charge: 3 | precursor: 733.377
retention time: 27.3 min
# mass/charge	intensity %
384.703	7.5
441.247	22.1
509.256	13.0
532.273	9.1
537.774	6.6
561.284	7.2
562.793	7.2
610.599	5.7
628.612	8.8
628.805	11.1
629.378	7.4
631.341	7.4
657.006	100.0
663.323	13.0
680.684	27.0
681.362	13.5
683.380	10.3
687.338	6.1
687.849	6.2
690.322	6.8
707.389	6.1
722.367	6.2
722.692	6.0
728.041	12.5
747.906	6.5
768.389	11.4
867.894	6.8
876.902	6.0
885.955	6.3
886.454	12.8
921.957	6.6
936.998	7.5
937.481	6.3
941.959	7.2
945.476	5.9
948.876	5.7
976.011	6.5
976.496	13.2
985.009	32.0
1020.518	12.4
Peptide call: GTAPTFEEKLQDLHVAEGQK
Probability correct: 99%
Modified residues: none
Theoretical neutral mass: 2197.1015 Da
Bonds covered: 10 of 19
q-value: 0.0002
Residues whose order the peaks leave open: G1-T2, P4-T5, F6-E7, K9-L10, Q11-D12, A16-K20
Ion assignments: {"657.01": "y17³⁺", "985.01": "y17²⁺", "680.68": "y18³⁺", "441.25": "y8²⁺", "976.50": "y17-NH3²⁺", "886.45": "y15²⁺ iso1", "1020.52": "y18²⁺", "768.39": "y7", "683.38": "y12²⁺", "532.27": "y5", "384.70": "y7²⁺", "631.34": "y6", "562.79": "y10²⁺", "537.77": "b10²⁺", "747.91": "y13²⁺", "976.01": "y17-H2O²⁺", "885.96": "y15²⁺"}

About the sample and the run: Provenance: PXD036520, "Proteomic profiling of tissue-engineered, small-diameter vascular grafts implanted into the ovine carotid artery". Organism of origin: Ovis aries. The sample was digested using trypsin. The instrument was timsTOF Pro.